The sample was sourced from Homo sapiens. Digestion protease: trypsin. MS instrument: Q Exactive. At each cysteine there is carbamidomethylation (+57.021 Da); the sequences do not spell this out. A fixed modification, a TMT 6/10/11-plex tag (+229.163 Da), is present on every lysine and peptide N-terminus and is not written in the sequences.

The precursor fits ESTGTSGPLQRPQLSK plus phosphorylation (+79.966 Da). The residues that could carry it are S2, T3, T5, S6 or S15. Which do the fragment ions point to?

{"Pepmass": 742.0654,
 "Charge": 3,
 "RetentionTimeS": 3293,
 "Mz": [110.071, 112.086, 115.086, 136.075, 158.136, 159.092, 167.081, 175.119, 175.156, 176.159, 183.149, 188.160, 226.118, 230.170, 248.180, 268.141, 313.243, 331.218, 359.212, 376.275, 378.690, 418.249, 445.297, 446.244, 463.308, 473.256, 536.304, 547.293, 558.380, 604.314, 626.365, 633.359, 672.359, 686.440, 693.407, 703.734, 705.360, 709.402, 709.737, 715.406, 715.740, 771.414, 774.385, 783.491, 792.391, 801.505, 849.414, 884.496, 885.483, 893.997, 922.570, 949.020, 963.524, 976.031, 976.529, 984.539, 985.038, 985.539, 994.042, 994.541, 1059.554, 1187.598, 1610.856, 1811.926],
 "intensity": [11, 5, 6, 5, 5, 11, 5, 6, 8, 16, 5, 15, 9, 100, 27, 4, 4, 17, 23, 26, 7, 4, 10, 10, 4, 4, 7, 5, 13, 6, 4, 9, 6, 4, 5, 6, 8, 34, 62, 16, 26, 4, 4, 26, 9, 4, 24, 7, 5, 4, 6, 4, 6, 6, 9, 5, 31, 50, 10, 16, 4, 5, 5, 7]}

The modified residue is S15: ESTGTSGPLQRPQLS[Phospho]K. Take b11++ at 672.359, b6+ at 792.391 and b7+ at 849.414: this evidence fits S15 and not S6. Fits S15, not T5: b5+ at 705.360, b6+ at 792.391 and b7+ at 849.414. S15 fits b5+ at 705.360, b6+ at 792.391 and b7+ at 849.414; the alternative, T3, fails to.

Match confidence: 0.99
Explained peaks: 112.09 is Imm-R-NH3 | 230.17 is whole tag | 331.22 is a1+ | 359.21 is b1+ | 376.28 is y1+ | 418.25 is a2+ | 445.30 is y2-H3PO4+ | 446.24 is b2+ | 547.29 is b3+ | 558.38 is y3-H3PO4+ | 604.31 is b4+ | 672.36 is b11++ | 686.44 is y4-H3PO4+ | 705.36 is b5+ | 709.40 is parent-H3PO4+++ | 709.74 is parent-H3PO4+++ isotope | 774.39 is b6-H2O+ | 783.49 is y5-H3PO4+ | 792.39 is b6+ | 849.41 is b7+ | 884.50 is y15-H3PO4++ | 1059.55 is b9+